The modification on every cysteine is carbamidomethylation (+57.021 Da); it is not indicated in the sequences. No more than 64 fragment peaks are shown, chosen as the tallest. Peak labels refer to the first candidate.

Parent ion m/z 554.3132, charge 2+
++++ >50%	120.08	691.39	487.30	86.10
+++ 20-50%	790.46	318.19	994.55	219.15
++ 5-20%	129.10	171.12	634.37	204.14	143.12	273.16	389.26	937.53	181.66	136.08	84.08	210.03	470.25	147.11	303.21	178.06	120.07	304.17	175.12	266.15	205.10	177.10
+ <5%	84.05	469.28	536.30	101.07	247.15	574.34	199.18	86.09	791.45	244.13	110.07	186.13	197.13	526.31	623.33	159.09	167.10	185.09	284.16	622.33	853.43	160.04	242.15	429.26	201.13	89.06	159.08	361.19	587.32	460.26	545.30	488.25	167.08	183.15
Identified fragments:
147.11,y1 +K
204.14,y2 +G
303.21,y3 +V
487.30,y5 +PS
634.37,y6 +F
691.39,y7 +G
790.46,y8 +V
937.53,y9 +F
994.55,y10 +G
171.12,b2 +IG
318.19,b3 +F
129.10,y1-H2O
186.13,y2-H2O
469.28,y5-H2O
460.26,y9-H2O++
143.12,a2
177.10,int. GF-CO
185.09,int. PS
205.10,int. GF
219.15,int. FV-CO
244.13,int. SVG
247.15,int. FV
266.15,int. PSV-H2O
284.16,int. PSV
304.17,int. GFV
361.19,int. GFVG
84.08,immonium K-NH3
86.10,immonium L/I
120.08,immonium F
Matches:
1) IGFVGFPSVGK - 99%
Mods: none | Chemical formula: C54H82N12O13 | Calculated monoisotopic mass: 1106.6124 Da | Mass error: -0.5 ppm | Share of listed intensity explained: 79% | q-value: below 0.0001 | Measured neutral mass: 1106.612 Da | Residues whose order the peaks leave open: P7-S8

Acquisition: Organism(s): Mus musculus. Experimental condition: material: keratinocytes; genotype: Cre-inducible TurboID-MAP3K1 transgenic. The sample was digested using trypsin. The spectra come from Orbitrap Eclipse, and fragmentation was by HCD.